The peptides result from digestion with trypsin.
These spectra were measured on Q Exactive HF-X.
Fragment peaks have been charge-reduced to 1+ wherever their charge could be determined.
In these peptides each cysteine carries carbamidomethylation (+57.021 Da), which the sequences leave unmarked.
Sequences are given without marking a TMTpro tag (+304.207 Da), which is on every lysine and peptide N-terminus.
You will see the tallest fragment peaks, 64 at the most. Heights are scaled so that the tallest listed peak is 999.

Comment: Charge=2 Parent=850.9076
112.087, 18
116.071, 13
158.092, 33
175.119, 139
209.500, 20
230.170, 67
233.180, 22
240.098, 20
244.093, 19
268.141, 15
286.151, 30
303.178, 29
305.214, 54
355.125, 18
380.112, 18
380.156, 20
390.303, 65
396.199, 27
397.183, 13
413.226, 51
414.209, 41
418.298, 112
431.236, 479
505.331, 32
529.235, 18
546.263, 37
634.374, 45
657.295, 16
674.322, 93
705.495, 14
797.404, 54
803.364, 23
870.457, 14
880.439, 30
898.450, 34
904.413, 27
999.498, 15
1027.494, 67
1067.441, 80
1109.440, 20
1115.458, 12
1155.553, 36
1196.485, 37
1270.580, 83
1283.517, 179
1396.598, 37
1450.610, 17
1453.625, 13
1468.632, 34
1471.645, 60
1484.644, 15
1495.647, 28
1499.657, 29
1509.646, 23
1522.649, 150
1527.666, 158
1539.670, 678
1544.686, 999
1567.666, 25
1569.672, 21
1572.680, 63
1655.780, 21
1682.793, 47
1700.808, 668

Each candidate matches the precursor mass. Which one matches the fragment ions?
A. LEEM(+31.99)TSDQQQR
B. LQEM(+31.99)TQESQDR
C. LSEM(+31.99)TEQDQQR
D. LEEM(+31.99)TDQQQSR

LSEM(+31.99)TEQDQQR, labeled C.

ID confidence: 0.90
Marked peaks: imm(R-NH3) at 112.087; y1-NH3 at 158.092; y1 at 175.119; y2-NH3 at 286.151; y2 at 303.178; whole tag at 305.214; internal SEM(+31.99) at 380.112; a1 at 390.303; y3-H2O at 413.226; y3-NH3 at 414.209; b1 at 418.298; y3 at 431.236; b2 at 505.331; y4-NH3 at 529.235; y4 at 546.263; b3 at 634.374; y5-NH3 at 657.295; y5 at 674.322; b4 at 797.404; y6 at 803.364; a5 at 870.457; b5-H2O at 880.439; b5 at 898.450; y7 at 904.413; a6 at 999.498; b6 at 1027.494; y8 at 1067.441; b7 at 1155.553; y9 at 1196.485; b8 at 1270.580; y10 at 1283.517; parent at 1700.808